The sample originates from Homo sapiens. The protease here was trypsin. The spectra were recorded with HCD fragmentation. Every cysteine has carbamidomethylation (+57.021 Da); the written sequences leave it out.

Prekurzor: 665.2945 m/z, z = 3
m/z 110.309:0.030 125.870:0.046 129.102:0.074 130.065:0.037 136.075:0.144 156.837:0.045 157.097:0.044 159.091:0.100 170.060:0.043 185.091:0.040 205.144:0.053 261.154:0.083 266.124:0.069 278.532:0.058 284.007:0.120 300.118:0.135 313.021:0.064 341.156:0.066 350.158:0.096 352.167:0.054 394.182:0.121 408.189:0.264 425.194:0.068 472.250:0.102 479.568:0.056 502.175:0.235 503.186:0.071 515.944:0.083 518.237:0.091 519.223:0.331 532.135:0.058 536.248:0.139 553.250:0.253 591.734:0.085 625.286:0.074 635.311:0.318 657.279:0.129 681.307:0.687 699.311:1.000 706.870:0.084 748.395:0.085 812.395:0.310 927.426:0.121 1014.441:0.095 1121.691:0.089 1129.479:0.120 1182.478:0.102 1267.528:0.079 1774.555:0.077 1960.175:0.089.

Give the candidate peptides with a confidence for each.
* WTHQQPSDSDLYQM(+15.99)NK, 99%

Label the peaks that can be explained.
* 699.311 = y(5)
* 681.307 = b(5)
* 519.223 = y(4)-NH3
* 635.311 = y(5)-CH4SO
* 812.395 = y(6)
* 408.189 = y(3)
* 553.250 = b(4)
* 502.175 = int(PSDSD)
* 136.075 = imm(Y)
* 536.248 = y(4)
* 300.118 = int(PSD)
* 657.279 = y(11)++
* 394.182 = int(HQQ)
* 927.426 = y(7)
* 1129.479 = y(9)
* 472.250 = y(4)-CH4SO
* 1182.478 = b(10)
* 159.091 = imm(W)
* 350.158 = y(5)++
* 1014.441 = y(8)
* 518.237 = y(4)-H2O
* 591.734 = b(10)++
* 748.395 = y(6)-CH4SO
* 261.154 = y(2)
* 129.102 = y(1)-H2O
* 625.286 = y(11)-CH4SO++
* 266.124 = int(HQ)
* 425.194 = b(3)
* 341.156 = b(5)++
* 157.097 = int(PS-CO)
* 185.091 = int(PS)

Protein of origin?
Splicing regulator RBM11 (RBM11, P57052), residues 231 to 246.

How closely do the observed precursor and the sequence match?
The calculated value is m/z 665.2951, and the resulting error is -1.0 ppm.

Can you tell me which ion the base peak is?
m/z: 699.311 | Ion: y(5) | Description: the last 5 residues (YQMNK), charge 1+

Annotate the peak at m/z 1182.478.
The ion b(10) accounts for m/z 1182.478: the first 10 residues (WTHQQPSDSD), charge 1+.